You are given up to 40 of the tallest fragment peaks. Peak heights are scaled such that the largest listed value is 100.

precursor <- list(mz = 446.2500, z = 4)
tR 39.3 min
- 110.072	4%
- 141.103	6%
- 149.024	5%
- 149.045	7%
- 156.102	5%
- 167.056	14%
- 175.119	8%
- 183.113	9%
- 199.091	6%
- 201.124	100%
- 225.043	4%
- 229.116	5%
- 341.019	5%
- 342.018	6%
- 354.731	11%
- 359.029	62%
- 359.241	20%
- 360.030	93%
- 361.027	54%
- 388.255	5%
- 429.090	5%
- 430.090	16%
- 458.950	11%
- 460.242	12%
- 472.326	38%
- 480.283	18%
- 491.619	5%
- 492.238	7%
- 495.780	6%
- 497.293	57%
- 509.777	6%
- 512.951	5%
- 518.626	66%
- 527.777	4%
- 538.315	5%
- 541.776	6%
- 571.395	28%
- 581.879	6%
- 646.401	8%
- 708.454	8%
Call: DLDM[Oxidation]EGRKIHVILAR
Est. probability: 99%
PTMs: oxidation on M4
Chemical formula: C76H132N24O23S
Calculated monoisotopic mass: 1780.9618 Da
Error: +5.1 ppm
Intensity explained: 44%
Cleavages seen: 10 of 14
Taxon: Homo sapiens
Neutral mass: 1780.971 Da
Interpreted peaks:
201.124 → a2
518.626 → y13 3+
472.326 → y4
571.395 → y5
359.241 → y3
480.283 → y12 3+
354.731 → y6 2+
708.454 → y6
646.401 → y11 2+
175.119 → y1
581.879 → y10 2+
512.951 → b13 3+
229.116 → b2
388.255 → y10 3+
110.072 → immonium H

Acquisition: organism=Homo sapiens. The sample was digested using trypsin. Fragmentation method: HCD.